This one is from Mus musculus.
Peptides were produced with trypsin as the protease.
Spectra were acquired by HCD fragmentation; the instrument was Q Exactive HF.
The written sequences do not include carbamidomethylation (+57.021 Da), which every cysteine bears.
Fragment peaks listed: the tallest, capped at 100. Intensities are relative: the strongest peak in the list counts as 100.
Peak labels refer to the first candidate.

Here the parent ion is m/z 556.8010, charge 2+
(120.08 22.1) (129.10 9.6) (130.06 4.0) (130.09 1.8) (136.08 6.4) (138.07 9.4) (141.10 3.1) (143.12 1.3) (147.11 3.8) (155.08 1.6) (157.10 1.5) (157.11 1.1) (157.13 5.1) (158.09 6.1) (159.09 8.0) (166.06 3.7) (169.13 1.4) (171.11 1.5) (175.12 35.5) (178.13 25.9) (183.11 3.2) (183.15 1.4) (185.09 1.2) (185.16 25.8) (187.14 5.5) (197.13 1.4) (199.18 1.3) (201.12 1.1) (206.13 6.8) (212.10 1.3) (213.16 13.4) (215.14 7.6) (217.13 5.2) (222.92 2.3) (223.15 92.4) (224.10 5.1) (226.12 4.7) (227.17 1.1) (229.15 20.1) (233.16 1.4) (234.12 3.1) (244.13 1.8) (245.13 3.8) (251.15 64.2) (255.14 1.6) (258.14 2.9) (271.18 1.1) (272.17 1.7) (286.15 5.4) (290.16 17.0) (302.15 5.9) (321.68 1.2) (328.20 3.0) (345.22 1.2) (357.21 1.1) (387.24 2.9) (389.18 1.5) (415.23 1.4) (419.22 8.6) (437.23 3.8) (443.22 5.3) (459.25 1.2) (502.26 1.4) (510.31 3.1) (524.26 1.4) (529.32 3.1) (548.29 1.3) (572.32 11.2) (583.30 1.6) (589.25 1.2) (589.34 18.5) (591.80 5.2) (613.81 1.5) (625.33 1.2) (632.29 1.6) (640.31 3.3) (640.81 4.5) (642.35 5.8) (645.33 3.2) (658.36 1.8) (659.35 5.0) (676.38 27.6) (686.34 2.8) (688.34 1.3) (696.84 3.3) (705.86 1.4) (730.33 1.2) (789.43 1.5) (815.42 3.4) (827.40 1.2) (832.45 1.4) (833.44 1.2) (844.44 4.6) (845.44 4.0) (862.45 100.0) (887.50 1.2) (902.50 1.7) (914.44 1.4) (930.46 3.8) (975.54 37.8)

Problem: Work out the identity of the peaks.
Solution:
175.12: y1 +R
345.22: y3 +GL
589.34: y5 +PF
676.38: y6 +S
862.45: y7 +W
975.54: y8 +L
251.15: b2 +HL
437.23: b3 +W
524.26: b4 +S
157.11: y1-H2O
158.09: y1-NH3
271.18: y2-NH3
328.20: y3-NH3
572.32: y5-NH3
658.36: y6-H2O
659.35: y6-NH3
844.44: y7-H2O
845.44: y7-NH3
419.22: b3-H2O
302.15: b5-H2O++
223.15: a2
143.12: internal GL-CO
157.10: internal SP-CO
171.11: internal GL
185.09: internal SP
217.13: internal PF-CO
245.13: internal PF
389.18: internal SPFG
415.23: internal PFGL
120.08: immonium F
159.09: immonium W

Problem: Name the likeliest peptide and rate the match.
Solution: HLWSPFGLR (99%)

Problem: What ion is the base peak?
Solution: m/z 862.45, ion y7, the last 7 residues (WSPFGLR), charge 1+.